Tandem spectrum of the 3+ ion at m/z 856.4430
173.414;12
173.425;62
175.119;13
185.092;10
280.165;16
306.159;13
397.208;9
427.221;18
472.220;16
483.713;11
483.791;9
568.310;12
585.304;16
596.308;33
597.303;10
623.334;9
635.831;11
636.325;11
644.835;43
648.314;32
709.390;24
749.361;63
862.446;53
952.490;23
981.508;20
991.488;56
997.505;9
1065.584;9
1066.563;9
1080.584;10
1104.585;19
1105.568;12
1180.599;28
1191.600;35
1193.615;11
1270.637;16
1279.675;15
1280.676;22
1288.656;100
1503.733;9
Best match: AGAPEGIIGWIDVPSLELTNEVMR [high]
Modified residues: none | Molecular formula: C114H183N29O36S | Monoisotopic mass: 2566.3101 Da
What each peak is:
- y11, 1288.656
- y6, 749.361
- y8, 991.488
- y7, 862.446
- y11 2+, 644.835
- y10, 1191.600
- b7, 596.308
- y5, 648.314
- b12, 1180.599
- b8, 709.390
- b10, 952.490
- b13 iso1, 1280.676
- y9, 1104.585
- internal PSLE, 427.221
- internal GWID, 472.220
- y11-H2O, 1270.637
- b13, 1279.675
- y2, 306.159
- y1, 175.119
- a7, 568.310
- y11-NH3 2+, 636.325
- y11-H2O 2+, 635.831
- internal PS, 185.092
- internal PEGI, 397.208
- b11, 1065.584

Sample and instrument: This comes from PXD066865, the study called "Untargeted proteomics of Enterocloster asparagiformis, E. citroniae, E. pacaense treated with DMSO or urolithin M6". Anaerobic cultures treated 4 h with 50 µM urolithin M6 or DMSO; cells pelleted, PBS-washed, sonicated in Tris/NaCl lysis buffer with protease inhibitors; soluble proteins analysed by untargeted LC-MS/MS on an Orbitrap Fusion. Experimental condition: material: cell lysate; treatment: vehicle (DMSO); time: 4 h. Proteins were proteolysed with trypsin. The instrument used was Orbitrap Fusion.